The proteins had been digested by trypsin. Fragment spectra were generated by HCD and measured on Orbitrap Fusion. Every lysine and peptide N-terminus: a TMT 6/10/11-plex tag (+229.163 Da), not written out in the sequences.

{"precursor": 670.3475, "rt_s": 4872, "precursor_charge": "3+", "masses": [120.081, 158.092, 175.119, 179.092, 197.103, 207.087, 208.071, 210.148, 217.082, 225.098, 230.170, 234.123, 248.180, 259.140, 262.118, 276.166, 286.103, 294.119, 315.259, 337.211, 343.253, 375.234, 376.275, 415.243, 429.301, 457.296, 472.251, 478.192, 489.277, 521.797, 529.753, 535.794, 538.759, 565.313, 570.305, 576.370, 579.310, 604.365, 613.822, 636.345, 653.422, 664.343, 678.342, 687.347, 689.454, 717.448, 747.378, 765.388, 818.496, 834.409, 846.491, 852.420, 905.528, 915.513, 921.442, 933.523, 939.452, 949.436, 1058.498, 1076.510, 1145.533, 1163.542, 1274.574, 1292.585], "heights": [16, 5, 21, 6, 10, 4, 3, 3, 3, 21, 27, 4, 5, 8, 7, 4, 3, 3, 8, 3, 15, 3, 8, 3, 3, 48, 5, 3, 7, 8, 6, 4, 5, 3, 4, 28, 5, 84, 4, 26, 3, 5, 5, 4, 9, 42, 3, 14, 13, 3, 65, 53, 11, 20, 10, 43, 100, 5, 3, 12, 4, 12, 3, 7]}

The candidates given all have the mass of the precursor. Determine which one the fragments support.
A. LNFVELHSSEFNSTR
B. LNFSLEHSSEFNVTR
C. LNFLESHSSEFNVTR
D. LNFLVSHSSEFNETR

Which one? C, LNFLESHSSEFNVTR.

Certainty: 99%
Ion assignments: 175.119: y1+ +R; 276.166: y2+ +T; 375.234: y3+ +V; 489.277: y4+ +N; 636.345: y5+ +F; 765.388: y6+ +E; 852.420: y7+ +S; 939.452: y8+ +S; 1076.510: y9+ +H; 538.759: y9++; 1163.542: y10+ +S; 1292.585: y11+ +E; 343.253: b1+ +L; 457.296: b2+ +N; 604.365: b3+ +F; 717.448: b4+ +L; 846.491: b5+ +E; 933.523: b6+ +S; 535.794: b7++ +H; 579.310: b8++ +S; 687.347: b10++ +SE; 158.092: y1-NH3+; 259.140: y2-NH3+; 472.251: y4-NH3+; 747.378: y6-H2O+; 834.409: y7-H2O+; 921.442: y8-H2O+; 1058.498: y9-H2O+; 529.753: y9-H2O++; 1145.533: y10-H2O+; 1274.574: y11-H2O+; 915.513: b6-H2O+; 570.305: b8-H2O++; 613.822: b9-H2O++; 678.342: b10-H2O++; 315.259: a1+; 429.301: a2+; 576.370: a3+; 689.454: a4+; 818.496: a5+; 905.528: a6+; 664.343: p-H2O+++; 197.103: int SH-CO; 207.087: int SH-H2O; 217.082: int ES; 225.098: int SH; 234.123: int NF-CO; 262.118: int NF; 478.192: int SEFN; 120.081: imm(F); 230.170: whole tag